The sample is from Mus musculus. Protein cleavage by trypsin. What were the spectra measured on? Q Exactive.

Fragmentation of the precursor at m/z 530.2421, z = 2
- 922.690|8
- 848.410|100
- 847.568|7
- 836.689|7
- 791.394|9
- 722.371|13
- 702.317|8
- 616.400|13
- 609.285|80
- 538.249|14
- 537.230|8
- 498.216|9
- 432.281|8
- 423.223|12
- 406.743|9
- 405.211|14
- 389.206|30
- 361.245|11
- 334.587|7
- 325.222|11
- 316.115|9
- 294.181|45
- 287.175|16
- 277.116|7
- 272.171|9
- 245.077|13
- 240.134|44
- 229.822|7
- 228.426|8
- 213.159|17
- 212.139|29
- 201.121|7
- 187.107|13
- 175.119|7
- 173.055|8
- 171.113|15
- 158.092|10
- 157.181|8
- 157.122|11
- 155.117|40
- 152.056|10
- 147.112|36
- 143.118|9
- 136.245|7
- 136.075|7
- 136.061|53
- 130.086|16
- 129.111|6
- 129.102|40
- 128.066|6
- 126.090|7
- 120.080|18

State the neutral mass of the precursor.
The calculation (m/z − 1.00728) × 2 returns 1058.470 Da.

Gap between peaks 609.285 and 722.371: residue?
Measured gap 113.086 versus residue mass 113.084: a match to leucine or isoleucine (L/I).

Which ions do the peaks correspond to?
y8-H3PO4 at 848.41 | y5 at 609.29 | y2 at 294.18 | b3-H3PO4 at 240.13 | y1-H2O at 129.10 | y1 at 147.11 | imm(F) at 120.08 | y1-NH3 at 130.09 | b2 at 171.11 | y3-H2O at 405.21 | y4 at 538.25 | internal DE at 245.08 | y6 at 722.37 | y3 at 423.22 | internal ADE at 316.12 | y7-H3PO4 at 791.39 | a2 at 143.12 | internal EF at 277.12

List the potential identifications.
LGS(+79.97)LADEFK
P(correct): 99%

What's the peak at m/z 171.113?
For m/z 171.113, the assignment is b2: the first 2 residues (LG), charge 1+.